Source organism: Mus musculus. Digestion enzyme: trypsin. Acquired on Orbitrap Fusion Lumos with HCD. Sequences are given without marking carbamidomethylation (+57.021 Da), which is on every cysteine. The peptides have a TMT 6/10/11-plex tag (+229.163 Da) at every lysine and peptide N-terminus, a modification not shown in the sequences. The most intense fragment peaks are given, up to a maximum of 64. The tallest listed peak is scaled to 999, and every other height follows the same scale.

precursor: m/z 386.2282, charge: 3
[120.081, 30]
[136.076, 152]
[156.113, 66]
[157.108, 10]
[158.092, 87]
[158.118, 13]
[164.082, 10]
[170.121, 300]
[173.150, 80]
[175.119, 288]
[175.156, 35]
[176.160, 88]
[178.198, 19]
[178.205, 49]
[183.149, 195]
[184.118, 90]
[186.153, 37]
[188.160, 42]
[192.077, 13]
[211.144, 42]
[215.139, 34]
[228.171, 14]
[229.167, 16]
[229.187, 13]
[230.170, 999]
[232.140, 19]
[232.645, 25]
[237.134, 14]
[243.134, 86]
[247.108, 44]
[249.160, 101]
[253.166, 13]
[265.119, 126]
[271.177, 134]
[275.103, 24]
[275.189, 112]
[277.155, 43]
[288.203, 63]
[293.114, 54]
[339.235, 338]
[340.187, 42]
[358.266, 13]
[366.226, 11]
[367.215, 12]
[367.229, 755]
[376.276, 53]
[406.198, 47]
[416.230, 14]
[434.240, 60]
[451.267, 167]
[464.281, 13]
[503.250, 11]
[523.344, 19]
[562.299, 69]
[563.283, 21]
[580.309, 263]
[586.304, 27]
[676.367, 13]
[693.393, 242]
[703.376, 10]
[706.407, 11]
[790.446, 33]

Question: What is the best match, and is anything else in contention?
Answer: HPLEYLR
Chance of being right: 99%

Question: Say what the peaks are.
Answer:
- 136.08: imm. Y
- 157.11: y1-H2O
- 158.09: y1-NH3
- 175.12: y1
- 183.15: internal PL-CO
- 184.12: b1++
- 211.14: internal PL
- 215.14: internal LE-CO
- 230.17: intact tag
- 232.65: b2++
- 243.13: internal LE
- 249.16: internal YL-CO
- 265.12: internal EY-CO
- 271.18: y2-NH3
- 275.10: internal EY-H2O
- 277.16: internal YL
- 288.20: y2
- 293.11: internal EY
- 339.24: a1
- 340.19: internal PLE
- 367.23: b1
- 406.20: internal LEY
- 434.24: y3-NH3
- 451.27: y3
- 464.28: b2
- 503.25: internal PLEY
- 562.30: y4-H2O
- 563.28: y4-NH3
- 580.31: y4
- 676.37: y5-NH3
- 693.39: y5
- 706.41: b4
- 790.45: y6

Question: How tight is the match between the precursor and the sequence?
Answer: Calculation gives m/z 386.2274, hence an error of +2.1 ppm.

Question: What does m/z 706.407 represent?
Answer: The peak at m/z 706.407 is the ion b4, which here means the first 4 residues (HPLE), charge 1+.